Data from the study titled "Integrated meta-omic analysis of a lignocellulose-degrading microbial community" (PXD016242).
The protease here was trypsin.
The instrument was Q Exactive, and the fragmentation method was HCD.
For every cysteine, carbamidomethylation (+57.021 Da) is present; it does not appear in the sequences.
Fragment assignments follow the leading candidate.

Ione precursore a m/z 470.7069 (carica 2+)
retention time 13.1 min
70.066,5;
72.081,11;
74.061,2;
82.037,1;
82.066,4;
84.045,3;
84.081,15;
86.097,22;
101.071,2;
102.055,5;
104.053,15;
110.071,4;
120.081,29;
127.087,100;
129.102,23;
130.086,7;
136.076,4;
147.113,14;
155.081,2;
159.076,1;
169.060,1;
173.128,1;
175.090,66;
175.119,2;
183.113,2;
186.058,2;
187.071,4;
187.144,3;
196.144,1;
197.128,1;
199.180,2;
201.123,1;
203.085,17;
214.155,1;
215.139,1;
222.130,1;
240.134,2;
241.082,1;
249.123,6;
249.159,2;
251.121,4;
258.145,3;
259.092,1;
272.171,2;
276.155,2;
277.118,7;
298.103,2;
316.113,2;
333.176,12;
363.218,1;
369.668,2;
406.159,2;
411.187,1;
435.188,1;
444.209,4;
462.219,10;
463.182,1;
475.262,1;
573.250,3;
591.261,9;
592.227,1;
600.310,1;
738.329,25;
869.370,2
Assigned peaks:
- y1 +K, 147.113
- y2 +E, 276.155
- y3 +G, 333.176
- y4 +E, 462.219
- y5 +E, 591.261
- y6 +F, 738.329
- y6 2+, 369.668
- y7 +M, 869.370
- y7 2+, 435.188
- b2 +AM, 203.085
- y1-H2O, 129.102
- y1-NH3, 130.086
- y2-H2O, 258.145
- y4-H2O, 444.209
- y5-H2O, 573.250
- a2, 175.090
- internal-EG-CO, 159.076
- internal-EG-H2O, 169.060
- internal-EG, 187.071
- internal-EE-H2O, 241.082
- internal-FE-CO, 249.123
- internal-EE, 259.092
- internal-FE, 277.118
- internal-EEG-H2O, 298.103
- internal-EEG, 316.113
- internal-FEE, 406.159
- internal-FEEG, 463.182
- E-H2O immonium, 84.045
- K-NH3 immonium, 84.081
- E immonium, 102.055
- M immonium, 104.053
- F immonium, 120.081
Best candidate: AMFEEGEK (0.99)
Formula: C40H61N9O15S | Monoisotopic mass: 939.4008 Da | Explained intensity: 60% | Backbone bonds with an ion: 7 of 7 | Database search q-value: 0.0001 | From protein: Aminotransferase (Cthe_0580, A3DCY7) | Residues: 18-25 | Measured neutral mass: 939.399 Da